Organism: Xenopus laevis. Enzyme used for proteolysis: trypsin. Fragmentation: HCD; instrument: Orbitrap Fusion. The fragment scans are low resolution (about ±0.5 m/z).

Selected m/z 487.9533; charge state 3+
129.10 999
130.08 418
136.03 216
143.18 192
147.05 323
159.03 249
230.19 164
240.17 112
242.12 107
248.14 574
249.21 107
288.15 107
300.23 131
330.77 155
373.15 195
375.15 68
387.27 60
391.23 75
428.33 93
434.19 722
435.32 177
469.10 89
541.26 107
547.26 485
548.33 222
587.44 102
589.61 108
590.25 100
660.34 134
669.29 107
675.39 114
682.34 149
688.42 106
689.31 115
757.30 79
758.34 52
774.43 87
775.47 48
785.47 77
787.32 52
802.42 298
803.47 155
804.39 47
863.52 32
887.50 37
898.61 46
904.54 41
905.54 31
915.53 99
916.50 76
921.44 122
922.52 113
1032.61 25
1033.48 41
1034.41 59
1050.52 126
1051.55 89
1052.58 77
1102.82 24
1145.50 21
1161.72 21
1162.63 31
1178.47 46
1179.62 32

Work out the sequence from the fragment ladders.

Precursor m/z 487.9533, charge 3+, neutral mass 1460.838 Da.

Beginning at water plus a proton (19.018), read the y ions from the C-terminus:
y1 147.05: +128.03 = K/Q
y2 248.14: +101.09 = T
y3 434.19: +186.05 = W
y4 547.26: +113.07 = L/I
y5 660.34: +113.08 = L/I
y6 774.43: +114.09 = N
y7 921.44: +147.01 = F
y8 1050.52: +129.08 = E
y9 1178.47: +127.95 = K/Q
Last y ion to whole peptide (MH+): 283.38 = possibly P + W

b-ion series, N-terminus onward, starting at 1.007 (a proton):
b ion 541.26: +540.25 = unidentified residues
b ion 688.42: +147.16 = F
b ion 802.42: +114.00 = N
b ion 915.53: +113.11 = L/I

The steps fix [gap 283.38](K/Q)EFNLLWT(K/Q), where a mass stands for residues that they leave open. L stands for leucine or isoleucine, which have the same mass.

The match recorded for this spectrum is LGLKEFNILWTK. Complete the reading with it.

- LGL: calculated 283.190, observed 283.38
Its calculated mass is 1460.839 Da, and the precursor gives 1460.838.

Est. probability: 0.99
Ions assigned:
m/z 147.05: y1
m/z 248.14: y2
m/z 434.19: y3
m/z 547.26: y4
m/z 660.34: y5
m/z 330.77: y5++
m/z 774.43: y6
m/z 921.44: y7
m/z 1050.52: y8
m/z 1178.47: y9
m/z 589.61: y9++
m/z 541.26: b5
m/z 688.42: b6
m/z 802.42: b7
m/z 915.53: b8
m/z 129.10: y1-H2O
m/z 230.19: y2-H2O
m/z 1033.48: y8-NH3
m/z 785.47: b7-NH3
m/z 159.03: immonium W
m/z 435.32: y3 isotope
m/z 548.33: y4 isotope
m/z 775.47: y6 isotope
m/z 803.47: b7 isotope
m/z 1051.55: y8 isotope
m/z 1179.62: y9 isotope